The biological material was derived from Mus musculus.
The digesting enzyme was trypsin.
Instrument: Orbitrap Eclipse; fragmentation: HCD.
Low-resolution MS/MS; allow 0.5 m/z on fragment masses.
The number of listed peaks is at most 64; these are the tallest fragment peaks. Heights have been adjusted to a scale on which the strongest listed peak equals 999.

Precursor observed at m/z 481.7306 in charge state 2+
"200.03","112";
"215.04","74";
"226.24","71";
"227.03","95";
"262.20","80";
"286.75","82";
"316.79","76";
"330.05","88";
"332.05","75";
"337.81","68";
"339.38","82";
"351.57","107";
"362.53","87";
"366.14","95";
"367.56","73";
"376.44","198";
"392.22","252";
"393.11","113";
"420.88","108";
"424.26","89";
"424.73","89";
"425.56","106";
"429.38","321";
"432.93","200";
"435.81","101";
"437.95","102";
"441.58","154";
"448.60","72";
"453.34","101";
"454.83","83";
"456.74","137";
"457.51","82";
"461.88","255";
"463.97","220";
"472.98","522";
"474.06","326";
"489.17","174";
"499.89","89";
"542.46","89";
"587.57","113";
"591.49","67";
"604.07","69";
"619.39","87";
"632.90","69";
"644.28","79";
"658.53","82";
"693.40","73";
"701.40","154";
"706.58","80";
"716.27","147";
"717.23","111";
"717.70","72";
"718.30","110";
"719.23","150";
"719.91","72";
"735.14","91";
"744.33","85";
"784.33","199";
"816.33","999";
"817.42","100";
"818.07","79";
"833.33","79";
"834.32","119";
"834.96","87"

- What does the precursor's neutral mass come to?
  961.447 Da, found by subtracting 1.00728 from the m/z and multiplying the difference by 2.

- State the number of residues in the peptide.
  9 amino acid residues.

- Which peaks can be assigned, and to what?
  262.20 [y2] | 489.17 [y5] | 719.23 [y7] | 644.28 [b6] | 701.40 [b7] | 816.33 [b8] | 429.38 [y8-H2O++] | 226.24 [b2-H2O] | 227.03 [b2-NH3] | 472.98 [prec-H2O++] | 817.42 [b8 13C]

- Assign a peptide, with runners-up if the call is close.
  SRDDLGGDK
Estimated probability: 99%

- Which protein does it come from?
  Cyclin-dependent kinase inhibitor 1 (Cdkn1a, P39689), residues 83 to 91.

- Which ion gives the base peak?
  The m/z 816.33 peak is b8, meaning the first 8 residues (SRDDLGGD), charge 1+.

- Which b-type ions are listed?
  b6, b7 and b8.